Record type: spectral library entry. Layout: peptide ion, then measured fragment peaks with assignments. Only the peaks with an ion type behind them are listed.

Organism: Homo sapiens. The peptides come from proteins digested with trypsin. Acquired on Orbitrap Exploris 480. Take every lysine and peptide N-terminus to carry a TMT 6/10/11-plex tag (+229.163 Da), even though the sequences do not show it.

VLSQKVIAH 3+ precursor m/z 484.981
156.075	60	y1
209.101	7	y2-H2O
227.112	12	y2
230.168	50	tag ion
301.241	7	a1
329.235	14	b1
442.318	13	b2
511.338	6	b3-H2O
529.349	8	b3
573.350	3	SQK internal
657.407	7	b4
672.418	3	SQKV internal
686.432	5	LSQK internal
986.666	46	a5
1014.658	100	b5
1085.733	41	a6
1113.728	42	b6
1198.816	9	a7
1226.814	11	b7
Estimated probability: 99%